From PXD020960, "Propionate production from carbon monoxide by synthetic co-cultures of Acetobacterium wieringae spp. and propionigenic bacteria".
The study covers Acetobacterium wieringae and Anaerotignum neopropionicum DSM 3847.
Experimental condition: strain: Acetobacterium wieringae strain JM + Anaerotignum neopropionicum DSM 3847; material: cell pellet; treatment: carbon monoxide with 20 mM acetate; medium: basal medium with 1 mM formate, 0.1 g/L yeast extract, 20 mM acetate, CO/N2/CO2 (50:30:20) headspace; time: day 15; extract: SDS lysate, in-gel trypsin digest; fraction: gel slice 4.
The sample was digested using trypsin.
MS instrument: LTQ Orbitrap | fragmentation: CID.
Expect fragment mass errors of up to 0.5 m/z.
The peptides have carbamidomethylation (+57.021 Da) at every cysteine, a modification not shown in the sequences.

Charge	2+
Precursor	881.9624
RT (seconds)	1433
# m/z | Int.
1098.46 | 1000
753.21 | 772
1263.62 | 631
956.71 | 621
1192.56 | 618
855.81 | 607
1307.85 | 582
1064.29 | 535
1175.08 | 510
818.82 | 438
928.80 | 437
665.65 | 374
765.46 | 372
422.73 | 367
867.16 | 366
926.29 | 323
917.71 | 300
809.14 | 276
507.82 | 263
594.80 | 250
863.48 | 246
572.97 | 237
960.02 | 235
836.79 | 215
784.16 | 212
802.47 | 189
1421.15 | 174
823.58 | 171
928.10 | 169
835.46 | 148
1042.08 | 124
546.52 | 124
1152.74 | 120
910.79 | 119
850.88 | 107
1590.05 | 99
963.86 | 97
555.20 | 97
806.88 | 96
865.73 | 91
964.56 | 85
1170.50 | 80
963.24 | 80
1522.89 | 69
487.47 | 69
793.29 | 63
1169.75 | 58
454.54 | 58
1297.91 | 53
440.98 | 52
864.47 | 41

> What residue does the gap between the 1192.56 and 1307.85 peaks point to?
The residue mass of aspartate (D) is 115.03, which matches the gap of 115.29.

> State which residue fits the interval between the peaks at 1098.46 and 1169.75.
It works out to 71.29, which fits alanine (A) (residue mass 71.04).

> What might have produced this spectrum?
KVDIDQTQGLAQQYR (prob. 0.99)

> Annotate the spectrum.
b10 1098.46
y10 1192.56
y11 1307.85
y9 1064.29
y5 665.65
y14-H2O²⁺ 809.14
y7 835.46
b11-NH3 1152.74
y8 963.86
b11 1169.75
b12 1297.91